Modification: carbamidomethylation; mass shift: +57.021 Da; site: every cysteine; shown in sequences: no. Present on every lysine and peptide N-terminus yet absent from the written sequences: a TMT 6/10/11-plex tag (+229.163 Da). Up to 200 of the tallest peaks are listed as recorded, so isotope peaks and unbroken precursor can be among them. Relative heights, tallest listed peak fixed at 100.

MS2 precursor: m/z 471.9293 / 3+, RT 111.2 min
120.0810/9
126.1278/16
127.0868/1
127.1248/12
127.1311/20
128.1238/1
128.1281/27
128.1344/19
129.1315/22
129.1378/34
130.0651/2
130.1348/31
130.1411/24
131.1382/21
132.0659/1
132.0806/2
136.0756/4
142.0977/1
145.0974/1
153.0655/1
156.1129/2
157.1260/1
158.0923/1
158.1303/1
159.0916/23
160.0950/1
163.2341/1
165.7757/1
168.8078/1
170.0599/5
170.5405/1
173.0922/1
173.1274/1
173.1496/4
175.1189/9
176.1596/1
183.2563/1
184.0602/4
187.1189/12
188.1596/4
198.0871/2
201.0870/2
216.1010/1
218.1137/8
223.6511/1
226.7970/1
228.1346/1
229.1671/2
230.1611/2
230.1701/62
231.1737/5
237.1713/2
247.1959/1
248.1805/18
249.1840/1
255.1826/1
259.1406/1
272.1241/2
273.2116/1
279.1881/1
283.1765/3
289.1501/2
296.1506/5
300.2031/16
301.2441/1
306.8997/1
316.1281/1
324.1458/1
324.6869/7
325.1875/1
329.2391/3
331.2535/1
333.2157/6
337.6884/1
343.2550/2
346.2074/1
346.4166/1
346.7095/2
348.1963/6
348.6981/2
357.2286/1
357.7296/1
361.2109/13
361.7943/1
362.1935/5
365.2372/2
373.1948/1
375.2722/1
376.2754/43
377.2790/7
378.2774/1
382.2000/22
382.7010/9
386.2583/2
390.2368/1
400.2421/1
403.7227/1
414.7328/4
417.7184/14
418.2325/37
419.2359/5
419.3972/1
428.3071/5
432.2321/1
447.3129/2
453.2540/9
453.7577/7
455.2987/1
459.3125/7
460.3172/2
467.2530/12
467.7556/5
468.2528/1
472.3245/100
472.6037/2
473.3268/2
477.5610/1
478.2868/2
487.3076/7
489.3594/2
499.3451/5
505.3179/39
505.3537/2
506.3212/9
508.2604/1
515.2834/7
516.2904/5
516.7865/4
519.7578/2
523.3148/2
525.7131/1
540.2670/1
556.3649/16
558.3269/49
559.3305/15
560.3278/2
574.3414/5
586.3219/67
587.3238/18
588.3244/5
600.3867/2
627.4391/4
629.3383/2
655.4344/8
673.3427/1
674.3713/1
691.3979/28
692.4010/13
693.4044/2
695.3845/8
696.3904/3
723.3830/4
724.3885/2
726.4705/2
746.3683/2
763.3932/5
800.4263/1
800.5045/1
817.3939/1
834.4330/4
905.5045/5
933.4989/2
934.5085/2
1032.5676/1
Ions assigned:
376.2754 → y1 +K
505.3179 → y2 +E
691.3979 → y3 +W
414.7328 → y4^2 +H
361.2109 → b1 +M
418.2325 → b2 +G
515.2834 → b3 +P
586.3219 → b4 +A
723.3830 → b5 +H
362.1935 → b5^2
519.7578 → b7^2 +WE
487.3076 → y2-18
674.3713 → y3-17
337.6884 → y3-17^2
333.2157 → a1
390.2368 → a2
558.3269 → a4
695.3845 → a5
296.1506 → int(HW-28)
316.1281 → int(WE)
324.1458 → int(HW)
159.0916 → imm(W)
230.1701 → tag ion
126.1278 → tag reporter
127.1248 → tag reporter
127.1311 → tag reporter
128.1238 → tag reporter
128.1281 → tag reporter
128.1344 → tag reporter
129.1315 → tag reporter
129.1378 → tag reporter
130.1348 → tag reporter
130.1411 → tag reporter
131.1382 → tag reporter
160.0950 → imm(W) 13C
231.1737 → tag ion 13C
377.2790 → y1 13C
419.2359 → b2 13C
506.3212 → y2 13C
516.2904 → b3 13C
559.3305 → a4 13C
587.3238 → b4 13C
588.3244 → b4 13C2
692.4010 → y3 13C
693.4044 → y3 13C2
696.3904 → a5 13C
724.3885 → b5 13C
Top candidate: MGPAHWEK
Match probability: 99%
Modifications: only the fixed ones; Monoisotopic mass: 1412.7640 Da; Precursor error: +1.4 ppm; Intensity explained: 61%; Bond coverage: 7 of 7; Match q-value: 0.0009; Source protein: Protein FAM98A (FAM98A, Q8NCA5); Residues: 196-203; Protein's organism: Homo sapiens; Observed mass: 1412.766 Da

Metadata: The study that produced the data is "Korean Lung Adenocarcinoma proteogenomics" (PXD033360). In terms of species, the sample is from Homo sapiens. Enzyme: trypsin. Peptides were fragmented with HCD and the spectra were recorded on Q Exactive.